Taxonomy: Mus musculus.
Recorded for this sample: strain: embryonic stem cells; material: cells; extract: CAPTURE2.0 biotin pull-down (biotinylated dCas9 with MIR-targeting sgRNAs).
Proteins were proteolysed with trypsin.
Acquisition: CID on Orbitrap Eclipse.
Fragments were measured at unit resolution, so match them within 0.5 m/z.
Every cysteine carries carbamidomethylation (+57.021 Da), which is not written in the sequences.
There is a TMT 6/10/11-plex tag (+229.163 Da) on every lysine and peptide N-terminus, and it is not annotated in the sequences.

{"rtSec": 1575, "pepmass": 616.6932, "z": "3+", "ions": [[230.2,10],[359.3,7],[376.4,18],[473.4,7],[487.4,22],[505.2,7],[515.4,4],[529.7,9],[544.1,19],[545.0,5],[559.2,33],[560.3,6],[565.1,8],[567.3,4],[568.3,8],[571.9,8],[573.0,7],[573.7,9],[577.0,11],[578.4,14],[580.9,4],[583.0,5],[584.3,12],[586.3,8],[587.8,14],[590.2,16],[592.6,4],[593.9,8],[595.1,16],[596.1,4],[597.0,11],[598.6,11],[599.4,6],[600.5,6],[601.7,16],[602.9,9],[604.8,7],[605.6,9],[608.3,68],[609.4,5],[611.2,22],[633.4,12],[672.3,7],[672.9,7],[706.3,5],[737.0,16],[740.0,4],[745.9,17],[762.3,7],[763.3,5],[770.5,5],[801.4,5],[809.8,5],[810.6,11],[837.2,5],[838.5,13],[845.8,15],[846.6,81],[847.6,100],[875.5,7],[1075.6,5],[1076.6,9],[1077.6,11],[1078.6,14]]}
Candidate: EQKELEQEK [0.99]
PTMs: only the fixed ones; Chemical formula: C72[13C]12H141N16[15N]3O26; Calculated monoisotopic mass: 1847.0609 Da; Matched intensity: 18%; Cleavages seen: 6 of 8; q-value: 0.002; Observed mass: 1847.058 Da
Assignments: 608.3 -> b6++, 544.1 -> b5++, 376.4 -> y1, 745.9 -> y8++, 633.4 -> y3, 762.3 -> y4, 875.5 -> y5, 505.2 -> y2